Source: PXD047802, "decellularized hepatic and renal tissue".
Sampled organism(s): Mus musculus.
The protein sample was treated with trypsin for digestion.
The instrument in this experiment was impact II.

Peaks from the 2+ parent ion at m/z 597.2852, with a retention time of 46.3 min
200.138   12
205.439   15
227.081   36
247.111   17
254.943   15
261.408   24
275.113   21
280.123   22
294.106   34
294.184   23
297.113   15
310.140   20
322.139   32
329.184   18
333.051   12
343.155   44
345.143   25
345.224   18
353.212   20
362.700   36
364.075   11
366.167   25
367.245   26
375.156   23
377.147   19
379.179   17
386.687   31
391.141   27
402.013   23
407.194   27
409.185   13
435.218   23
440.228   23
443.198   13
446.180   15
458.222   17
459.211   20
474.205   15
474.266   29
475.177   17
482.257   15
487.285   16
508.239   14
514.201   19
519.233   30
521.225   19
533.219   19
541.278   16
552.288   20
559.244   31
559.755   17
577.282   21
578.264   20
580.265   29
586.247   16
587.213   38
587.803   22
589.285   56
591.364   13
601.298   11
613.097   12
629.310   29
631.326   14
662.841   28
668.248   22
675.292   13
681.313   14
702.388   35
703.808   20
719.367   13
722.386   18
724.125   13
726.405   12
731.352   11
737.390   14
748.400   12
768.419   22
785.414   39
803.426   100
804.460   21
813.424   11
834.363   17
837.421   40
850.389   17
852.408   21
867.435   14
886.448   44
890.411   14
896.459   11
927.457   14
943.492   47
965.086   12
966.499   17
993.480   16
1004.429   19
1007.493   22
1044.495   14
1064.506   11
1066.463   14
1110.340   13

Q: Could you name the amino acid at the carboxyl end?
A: Residue: arginine (R).

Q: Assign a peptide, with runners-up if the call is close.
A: WGM(ox)TLDEGIR
Match confidence: 99%
Next best: none found

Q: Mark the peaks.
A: 345.224 y(3) +GIR, 474.266 y(4) +E, 589.285 y(5) +D, 702.388 y(6) +L, 803.426 y(7) +T, 1007.493 y(9) +GM(ox), 391.141 b(3) +WGM(ox), 785.414 y(7)-H2O, 541.278 b(5)-CH4SO

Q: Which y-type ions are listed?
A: y3, y4, y5, y6, y7 and y9.